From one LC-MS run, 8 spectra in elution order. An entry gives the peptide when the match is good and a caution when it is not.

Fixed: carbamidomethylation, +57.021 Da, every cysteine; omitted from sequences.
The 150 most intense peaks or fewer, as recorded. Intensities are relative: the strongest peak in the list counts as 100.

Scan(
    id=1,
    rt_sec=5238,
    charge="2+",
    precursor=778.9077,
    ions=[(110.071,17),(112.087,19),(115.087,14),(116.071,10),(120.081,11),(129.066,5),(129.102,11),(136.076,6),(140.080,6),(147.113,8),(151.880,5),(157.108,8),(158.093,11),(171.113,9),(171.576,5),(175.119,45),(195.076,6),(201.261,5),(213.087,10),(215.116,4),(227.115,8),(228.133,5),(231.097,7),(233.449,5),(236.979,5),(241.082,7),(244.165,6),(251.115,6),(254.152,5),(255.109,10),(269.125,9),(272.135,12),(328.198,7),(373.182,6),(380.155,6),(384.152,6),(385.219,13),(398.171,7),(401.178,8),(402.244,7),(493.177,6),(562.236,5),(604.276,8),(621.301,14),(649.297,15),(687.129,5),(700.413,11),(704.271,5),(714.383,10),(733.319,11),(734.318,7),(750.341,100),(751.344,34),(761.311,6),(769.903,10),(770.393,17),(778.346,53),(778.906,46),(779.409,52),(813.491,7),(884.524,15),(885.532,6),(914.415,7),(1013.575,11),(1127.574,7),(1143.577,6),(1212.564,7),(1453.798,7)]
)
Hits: {"EEREEALGQLGGLR": 0.99}
Monoisotopic mass: 1555.7954 Da
Order not fixed by the main ion series: E2-E4, Q9-L10, G12-L13
Labelled peaks: 112.087: Imm-R-NH3, 157.108: y1-H2O, 158.093: y1-NH3, 175.119: y1, 228.133: internal LGG, 231.097: a2, 241.082: b2-H2O, 328.198: y3-NH3, 385.219: y4-NH3, 398.171: b3-NH3, 402.244: y4, 700.413: y7, 714.383: y13 2+, 769.903: parent-H2O 2+, 770.393: parent-NH3 2+, 778.906: parent 2+, 779.409: parent 2+ M+1, 813.491: y8, 884.524: y9, 885.532: y9 M+1, 914.415: b8, 1013.575: y10, 1212.564: b11

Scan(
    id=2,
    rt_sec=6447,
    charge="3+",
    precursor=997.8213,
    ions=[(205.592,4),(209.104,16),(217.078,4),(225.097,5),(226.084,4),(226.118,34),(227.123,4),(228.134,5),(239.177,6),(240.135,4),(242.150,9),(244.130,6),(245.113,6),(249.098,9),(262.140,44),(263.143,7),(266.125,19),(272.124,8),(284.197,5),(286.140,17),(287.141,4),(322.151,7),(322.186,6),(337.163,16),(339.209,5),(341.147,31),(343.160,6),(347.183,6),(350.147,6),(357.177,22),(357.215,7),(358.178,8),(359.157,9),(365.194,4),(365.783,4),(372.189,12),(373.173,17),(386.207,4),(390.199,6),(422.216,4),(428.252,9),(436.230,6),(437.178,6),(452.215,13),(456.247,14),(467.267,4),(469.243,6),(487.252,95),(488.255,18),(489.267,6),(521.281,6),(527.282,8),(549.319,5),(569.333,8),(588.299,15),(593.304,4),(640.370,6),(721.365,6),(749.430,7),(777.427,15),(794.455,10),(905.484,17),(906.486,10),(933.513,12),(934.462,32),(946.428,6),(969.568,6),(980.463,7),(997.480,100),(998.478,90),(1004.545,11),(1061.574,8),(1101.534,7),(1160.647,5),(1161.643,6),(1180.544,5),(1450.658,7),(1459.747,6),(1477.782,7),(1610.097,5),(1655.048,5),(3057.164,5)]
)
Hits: {"ALGDVLAHQVGVTSEPDHSTM(ox)ELTPQDK": 0.98}
Monoisotopic mass: 2990.4291 Da
Order not fixed by the main ion series: A1-G3, T13-E15, P16-L23, D27-K28
Labelled peaks: 209.104: internal AH, 225.097: internal HS, 226.118: internal PQ, 227.123: internal PQ M+1, 228.134: internal QV, 242.150: b3, 244.130: y4 2+, 245.113: y2-NH3, 262.140: y2, 263.143: y2 M+1, 266.125: internal HQ, 272.124: internal GDV, 284.197: internal VLA, 286.140: y5-NH3 2+, 322.186: internal LAH, 337.163: internal AHQ, 341.147: internal PQD, 350.147: internal PDH, 357.177: b4, 357.215: internal VGVT, 358.178: b4 M+1, 365.194: internal HQV, 372.189: y3-H2O, 373.173: y3-NH3, 390.199: y3, 422.216: internal HQVG, 428.252: a5, 436.230: internal AHQV, 437.178: internal PDHS, 456.247: b5, 469.243: y4-H2O, 487.252: y4, 488.255: y4 M+1, 569.333: b6, 588.299: y5, 640.370: b7, 749.430: a8, 777.427: b8, 905.484: b9, 906.486: b9 M+1, 1004.545: b10, 1061.574: b11, 1160.647: b12, 1161.643: b12 M+1, 1459.747: b15-H2O, 1477.782: b15

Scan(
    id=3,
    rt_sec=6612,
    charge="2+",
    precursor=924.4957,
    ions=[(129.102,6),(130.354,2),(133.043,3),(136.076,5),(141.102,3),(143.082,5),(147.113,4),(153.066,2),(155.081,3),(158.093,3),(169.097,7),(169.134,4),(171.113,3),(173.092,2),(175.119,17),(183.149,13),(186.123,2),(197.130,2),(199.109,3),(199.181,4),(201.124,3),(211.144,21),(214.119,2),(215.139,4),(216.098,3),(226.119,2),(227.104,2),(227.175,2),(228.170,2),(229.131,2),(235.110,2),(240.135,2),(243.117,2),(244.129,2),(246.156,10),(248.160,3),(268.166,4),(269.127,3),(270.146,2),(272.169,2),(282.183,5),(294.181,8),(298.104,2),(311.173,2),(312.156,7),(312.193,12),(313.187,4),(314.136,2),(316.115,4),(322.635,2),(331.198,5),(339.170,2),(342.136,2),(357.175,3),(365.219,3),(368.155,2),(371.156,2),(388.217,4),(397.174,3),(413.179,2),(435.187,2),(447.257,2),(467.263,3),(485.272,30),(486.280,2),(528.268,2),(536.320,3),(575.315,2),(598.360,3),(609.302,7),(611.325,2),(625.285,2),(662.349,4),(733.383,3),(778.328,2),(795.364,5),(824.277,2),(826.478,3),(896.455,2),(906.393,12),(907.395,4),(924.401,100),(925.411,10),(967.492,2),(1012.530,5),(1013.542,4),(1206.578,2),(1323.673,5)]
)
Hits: {"AAAPLTPVDPESTLPGPSK": 0.99}
Monoisotopic mass: 1846.9676 Da
Order not fixed by the main ion series: L5-T6, P7-D9, P10-T13, P17-S18
Labelled peaks: 129.102: y1-H2O, 143.082: b2, 147.113: y1, 186.123: a3, 214.119: b3, 240.135: internal AAP, 268.166: internal LPG, 282.183: internal APL, 294.181: internal PLT-H2O, 311.173: b4, 312.156: internal PVD, 312.193: internal PLT, 313.187: y3-H2O, 314.136: internal PES, 331.198: y3, 365.219: internal LPGP, 388.217: y4, 467.263: y5-H2O, 485.272: y5, 486.280: y5 M+1, 528.268: internal PESTL, 598.360: y6, 625.285: internal PVDPES, 662.349: y13 2+, 1012.530: y10, 1323.673: y13

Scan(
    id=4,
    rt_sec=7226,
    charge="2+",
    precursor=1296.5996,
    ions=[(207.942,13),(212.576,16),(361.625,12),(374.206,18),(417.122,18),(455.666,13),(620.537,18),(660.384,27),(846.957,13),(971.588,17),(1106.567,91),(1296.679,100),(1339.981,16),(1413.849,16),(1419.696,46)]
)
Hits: {"SKVDDDAAANADPTDPYADVIMAAR": 0.60}
Labelled peaks: 417.122: internal DDDA, 660.384: y6, 1106.567: y10, 1419.696: y13

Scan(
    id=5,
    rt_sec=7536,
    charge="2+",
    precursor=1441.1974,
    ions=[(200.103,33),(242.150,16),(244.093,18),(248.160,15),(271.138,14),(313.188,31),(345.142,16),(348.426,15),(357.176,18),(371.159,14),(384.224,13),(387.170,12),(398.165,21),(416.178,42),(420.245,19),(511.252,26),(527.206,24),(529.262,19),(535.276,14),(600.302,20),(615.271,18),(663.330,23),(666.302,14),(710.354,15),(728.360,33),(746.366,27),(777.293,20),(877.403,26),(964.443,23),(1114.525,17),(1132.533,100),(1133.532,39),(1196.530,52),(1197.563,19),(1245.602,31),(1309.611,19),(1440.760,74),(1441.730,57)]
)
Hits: {"IAQATDGALASGAMGTGVLPASM(ox)MQDTATK": 0.60, "IAQATDGALASGAMGTGVLPASMM(ox)QDTATK": 0.30}
Labelled peaks under the best match: 200.103: internal AQ, 242.150: internal GAL, 244.093: internal QD, 248.160: y2, 271.138: internal AQA, 313.188: b3, 345.142: internal QDT, 357.176: internal DGAL, 384.224: b4, 416.178: internal QATD, 420.245: y4, 535.276: y5, 600.302: b6, 663.330: y6, 710.354: b8-H2O, 728.360: b8, 877.403: y8-CH4SO, 964.443: y9-CH4SO, 1132.533: y24-H2O 2+, 1196.530: y11, 1309.611: y12

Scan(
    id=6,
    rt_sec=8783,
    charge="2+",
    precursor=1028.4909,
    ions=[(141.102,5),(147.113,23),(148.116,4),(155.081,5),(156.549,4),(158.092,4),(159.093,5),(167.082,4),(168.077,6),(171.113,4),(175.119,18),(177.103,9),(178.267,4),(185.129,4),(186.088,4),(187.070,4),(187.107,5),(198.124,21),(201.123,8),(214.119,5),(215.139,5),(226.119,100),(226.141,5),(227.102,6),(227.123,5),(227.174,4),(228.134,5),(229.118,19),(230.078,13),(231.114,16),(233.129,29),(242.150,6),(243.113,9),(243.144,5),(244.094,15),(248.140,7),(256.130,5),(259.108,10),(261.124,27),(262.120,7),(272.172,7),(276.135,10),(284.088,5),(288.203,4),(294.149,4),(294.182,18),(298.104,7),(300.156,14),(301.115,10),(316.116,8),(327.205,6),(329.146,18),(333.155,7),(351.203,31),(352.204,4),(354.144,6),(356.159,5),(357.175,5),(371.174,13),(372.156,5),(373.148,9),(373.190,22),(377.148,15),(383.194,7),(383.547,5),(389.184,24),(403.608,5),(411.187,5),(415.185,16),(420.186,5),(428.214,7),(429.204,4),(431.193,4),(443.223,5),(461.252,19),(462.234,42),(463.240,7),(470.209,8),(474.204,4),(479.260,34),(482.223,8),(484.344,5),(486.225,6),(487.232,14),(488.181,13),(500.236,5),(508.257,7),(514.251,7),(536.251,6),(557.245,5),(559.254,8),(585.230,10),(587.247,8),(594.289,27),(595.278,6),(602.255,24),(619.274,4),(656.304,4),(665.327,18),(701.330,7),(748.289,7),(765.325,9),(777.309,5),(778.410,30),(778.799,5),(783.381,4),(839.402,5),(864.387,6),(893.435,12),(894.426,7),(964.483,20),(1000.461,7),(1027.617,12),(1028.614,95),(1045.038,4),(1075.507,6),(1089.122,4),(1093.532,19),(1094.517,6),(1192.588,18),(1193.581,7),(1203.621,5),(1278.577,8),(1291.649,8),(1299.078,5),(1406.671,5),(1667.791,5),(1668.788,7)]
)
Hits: {"YPQFNDVVEADLADQGFK": 0.99}
Monoisotopic mass: 2054.9585 Da
Order not fixed by the main ion series: Y1-P2
Labelled peaks: 147.113: y1, 148.116: y1 M+1, 233.129: a2, 243.113: b2-H2O, 261.124: b2, 294.182: y2, 298.104: internal EAD-H2O, 300.156: internal VEA, 301.115: internal DQG, 316.116: internal EAD, 329.146: internal NDV, 333.155: internal QGF, 351.203: y3, 352.204: y3 M+1, 371.174: b3-H2O, 372.156: b3-NH3, 373.190: internal PQF, 377.148: internal FND, 389.184: b3, 415.185: internal VEAD, 428.214: internal NDVV, 461.252: y4-H2O, 462.234: y4-NH3, 463.240: y4-NH3 M+1, 479.260: y4, 487.232: internal PQFN, 508.257: a4, 536.251: b4, 594.289: y5, 602.255: internal PQFND, 665.327: y6, 701.330: internal PQFNDV, 748.289: b6-NH3, 765.325: b6, 778.410: y7, 864.387: b7, 893.435: y8, 964.483: y9, 1075.507: y10-H2O, 1093.532: y10, 1192.588: y11, 1278.577: b11, 1291.649: y12, 1406.671: y13, 1667.791: y15, 1668.788: y15 M+1

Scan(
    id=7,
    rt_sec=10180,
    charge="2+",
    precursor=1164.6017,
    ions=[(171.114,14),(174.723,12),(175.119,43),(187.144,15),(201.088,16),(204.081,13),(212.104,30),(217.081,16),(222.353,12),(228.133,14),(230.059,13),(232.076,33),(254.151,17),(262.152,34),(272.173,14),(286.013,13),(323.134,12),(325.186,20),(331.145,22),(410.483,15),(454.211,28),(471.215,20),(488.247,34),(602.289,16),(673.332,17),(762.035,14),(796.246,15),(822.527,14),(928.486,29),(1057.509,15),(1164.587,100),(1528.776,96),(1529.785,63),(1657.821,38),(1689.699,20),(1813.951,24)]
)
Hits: {"ACLGLGVEPNLFEAAIANPESR": 0.90}
Monoisotopic mass: 2327.1580 Da
Order not fixed by the main ion series: A1-C2, L3-V7, P9-E13, A14-I16, P19-E20
Labelled peaks: 171.114: internal LG, 175.119: y1, 201.088: internal EA, 204.081: a2, 212.104: internal PN, 217.081: internal ES, 228.133: internal NL, 232.076: b2, 262.152: y2, 325.186: internal PNL, 331.145: internal CLG, 488.247: y4, 602.289: y5, 673.332: y6, 928.486: y9, 1164.587: parent 2+, 1528.776: y14, 1529.785: y14 M+1, 1657.821: y15

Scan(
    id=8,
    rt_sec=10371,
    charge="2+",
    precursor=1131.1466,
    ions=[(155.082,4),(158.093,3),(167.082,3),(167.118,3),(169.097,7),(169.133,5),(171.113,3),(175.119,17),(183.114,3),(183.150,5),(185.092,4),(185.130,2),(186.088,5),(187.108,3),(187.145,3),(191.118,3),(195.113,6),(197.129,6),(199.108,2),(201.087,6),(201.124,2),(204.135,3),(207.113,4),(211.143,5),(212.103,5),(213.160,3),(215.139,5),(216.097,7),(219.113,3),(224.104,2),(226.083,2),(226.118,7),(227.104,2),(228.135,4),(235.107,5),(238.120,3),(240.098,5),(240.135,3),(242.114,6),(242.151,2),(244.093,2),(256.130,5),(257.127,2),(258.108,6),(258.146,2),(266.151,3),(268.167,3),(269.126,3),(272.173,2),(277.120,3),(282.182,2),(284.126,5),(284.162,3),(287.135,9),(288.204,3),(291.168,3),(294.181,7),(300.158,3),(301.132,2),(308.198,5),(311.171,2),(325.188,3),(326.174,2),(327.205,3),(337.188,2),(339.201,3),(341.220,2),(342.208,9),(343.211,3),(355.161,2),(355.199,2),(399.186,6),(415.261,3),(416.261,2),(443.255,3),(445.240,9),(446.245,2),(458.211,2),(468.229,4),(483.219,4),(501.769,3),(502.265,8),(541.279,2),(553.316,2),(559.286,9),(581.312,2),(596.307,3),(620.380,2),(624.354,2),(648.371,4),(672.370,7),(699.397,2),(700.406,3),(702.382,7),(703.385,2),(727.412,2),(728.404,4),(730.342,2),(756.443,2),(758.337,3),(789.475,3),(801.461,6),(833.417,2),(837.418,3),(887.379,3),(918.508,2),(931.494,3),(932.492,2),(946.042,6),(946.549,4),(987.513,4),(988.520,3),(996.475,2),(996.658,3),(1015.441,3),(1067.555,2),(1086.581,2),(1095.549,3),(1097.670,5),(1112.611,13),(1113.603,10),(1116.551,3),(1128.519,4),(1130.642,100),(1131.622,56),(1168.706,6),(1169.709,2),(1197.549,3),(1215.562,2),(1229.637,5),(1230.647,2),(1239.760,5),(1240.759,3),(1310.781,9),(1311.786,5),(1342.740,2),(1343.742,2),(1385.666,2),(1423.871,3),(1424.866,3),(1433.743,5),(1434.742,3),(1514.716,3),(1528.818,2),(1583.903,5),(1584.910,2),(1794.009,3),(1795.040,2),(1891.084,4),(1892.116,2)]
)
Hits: {"EQIPPLCLAAATGSLPVLAALR": 0.99}
Monoisotopic mass: 2260.2613 Da
Order not fixed by the main ion series: E1-Q2, P5-L6, T12-A20
Labelled peaks: 158.093: y1-NH3, 175.119: y1, 240.098: b2-H2O, 258.108: b2, 288.204: y2, 342.208: y3-NH3, 343.211: y3-NH3 M+1, 620.380: y13 2+, 946.042: y19 2+, 946.549: y19 2+ M+1, 1097.670: y11, 1168.706: y12, 1169.709: y12 M+1, 1239.760: y13, 1240.759: y13 M+1, 1310.781: y14, 1311.786: y14 M+1, 1423.871: y15, 1424.866: y15 M+1, 1583.903: y16, 1584.910: y16 M+1, 1794.009: y18, 1891.084: y19
Probable second peptide in the scan: LANYSDDLAEAVVQNEILPQLVYSLSEQNR (3+, m/z 1131.25): 185.130: b2, 833.417: y7, 996.475: y8, 1095.549: y9, 1433.743: y12

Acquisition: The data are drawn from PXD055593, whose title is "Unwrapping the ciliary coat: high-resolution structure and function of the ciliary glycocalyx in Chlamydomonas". The sample originates from Chlamydomonas reinhardtii. The study characterises the ciliary glycocalyx of Chlamydomonas reinhardtii, whose main component is the mucin-like glycoprotein FMG1B, using cryo-EM, cryo-ET and proteomics, and compares wild type with fmg1b and fmg1a-fmg1b mutants. The runs deposited here are in-source CID LC-MS/MS analyses of isolated cilia from the wild-type strain, used to identify N-glycosites of FMG1B. Conditions of this sample: strain: M32; genotype: wild type; material: isolated cilia. Proteins were cut into peptides with trypsin. These are HCD spectra acquired on Q Exactive HF.